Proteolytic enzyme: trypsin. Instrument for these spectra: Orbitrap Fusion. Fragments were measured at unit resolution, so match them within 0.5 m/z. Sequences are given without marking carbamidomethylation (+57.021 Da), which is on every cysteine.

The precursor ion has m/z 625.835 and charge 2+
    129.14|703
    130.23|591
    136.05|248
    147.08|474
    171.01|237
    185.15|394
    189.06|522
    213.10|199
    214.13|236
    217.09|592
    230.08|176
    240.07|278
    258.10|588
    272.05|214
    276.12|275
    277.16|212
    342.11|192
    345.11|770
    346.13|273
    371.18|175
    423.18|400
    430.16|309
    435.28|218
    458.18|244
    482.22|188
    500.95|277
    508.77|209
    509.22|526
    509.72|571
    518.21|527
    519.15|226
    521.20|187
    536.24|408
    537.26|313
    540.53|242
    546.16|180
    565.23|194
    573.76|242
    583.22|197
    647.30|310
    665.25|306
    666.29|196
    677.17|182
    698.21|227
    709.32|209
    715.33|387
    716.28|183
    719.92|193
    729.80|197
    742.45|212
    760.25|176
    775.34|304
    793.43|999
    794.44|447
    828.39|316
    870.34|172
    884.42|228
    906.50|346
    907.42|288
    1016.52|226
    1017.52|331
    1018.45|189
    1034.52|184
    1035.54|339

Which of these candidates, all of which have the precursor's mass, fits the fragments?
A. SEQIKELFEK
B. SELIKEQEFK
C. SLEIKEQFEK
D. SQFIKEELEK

Option A, SEQIKELFEK. Tally of matched b and y ions: 14 for A, 6 for B, 4 for C and 6 for D.

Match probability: 0.99
Peak labels: 129.14 y1-H2O, 147.08 y1, 189.06 a2, 217.09 b2, 276.12 y2, 345.11 b3, 423.18 y3, 430.16 a4, 458.18 b4, 536.24 y4, 665.25 y5, 698.21 b6-NH3, 715.33 b6, 716.28 b6+i, 793.43 y6, 794.44 y6+i, 828.39 b7, 906.50 y7, 1016.52 y8-H2O, 1034.52 y8